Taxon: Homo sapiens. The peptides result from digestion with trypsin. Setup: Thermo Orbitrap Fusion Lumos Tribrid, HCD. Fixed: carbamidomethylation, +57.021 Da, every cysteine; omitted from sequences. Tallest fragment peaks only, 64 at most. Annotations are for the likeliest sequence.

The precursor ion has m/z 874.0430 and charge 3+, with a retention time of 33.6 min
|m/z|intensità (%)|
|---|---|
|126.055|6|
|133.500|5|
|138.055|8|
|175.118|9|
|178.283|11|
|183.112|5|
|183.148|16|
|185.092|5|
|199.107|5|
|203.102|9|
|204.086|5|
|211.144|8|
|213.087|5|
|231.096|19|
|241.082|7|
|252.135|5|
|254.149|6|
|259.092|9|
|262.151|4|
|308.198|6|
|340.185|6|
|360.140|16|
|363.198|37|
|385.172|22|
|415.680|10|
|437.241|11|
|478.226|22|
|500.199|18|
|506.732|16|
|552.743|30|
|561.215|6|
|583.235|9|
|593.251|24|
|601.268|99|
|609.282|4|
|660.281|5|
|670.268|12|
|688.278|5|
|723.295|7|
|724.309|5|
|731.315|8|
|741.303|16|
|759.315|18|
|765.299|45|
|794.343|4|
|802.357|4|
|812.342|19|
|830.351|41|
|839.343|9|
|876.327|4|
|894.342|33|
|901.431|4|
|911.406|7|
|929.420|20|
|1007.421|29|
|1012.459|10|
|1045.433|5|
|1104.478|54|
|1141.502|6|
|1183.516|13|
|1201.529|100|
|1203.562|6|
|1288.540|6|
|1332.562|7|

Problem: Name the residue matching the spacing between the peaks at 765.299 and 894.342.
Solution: The spacing of 129.043 matches glutamate (E), whose residue mass is 129.043.

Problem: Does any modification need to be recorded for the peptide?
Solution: No.

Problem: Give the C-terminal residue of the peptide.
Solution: R = arginine.

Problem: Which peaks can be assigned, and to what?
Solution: y1 = 175.118, y2 = 262.151, y3 = 363.198, y4 = 478.226, y5 = 593.251, y7 = 765.299, y8 = 894.342, y9 = 1007.421, y10 = 1104.478, y10²⁺ = 552.743, y11 = 1201.529, y11²⁺ = 601.268, y12 = 1332.562, y13²⁺ = 731.315, b2 = 199.107, b4 = 385.172, b5 = 500.199, b7 = 688.278, b8 = 759.315, b9 = 830.351, b10 = 929.420, b13 = 1288.540, y8-H2O = 876.327, y11-H2O = 1183.516, b3-H2O = 252.135, b6-H2O = 583.235, b7-H2O = 670.268, b8-H2O = 741.303, b9-H2O = 812.342, b10-H2O = 911.406, b11-H2O = 1012.459, b12-H2O = 1141.502, a7 = 660.281, a9 = 802.357, internal PL-CO = 183.148, internal TE-CO = 203.102, internal PL = 211.144, internal TE-H2O = 213.087, internal TE = 231.096, internal EE-H2O = 241.082, internal EE = 259.092, internal PPL = 308.198, internal PLE = 340.185, internal TEE = 360.140, internal PPLE = 437.241, internal PPLEGD = 609.282

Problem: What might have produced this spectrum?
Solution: PTADDTSAAVTEEMPPLEGDDDTSR - high

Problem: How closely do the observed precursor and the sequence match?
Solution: Calculated m/z 874.0449 implies an error of -2.2 ppm.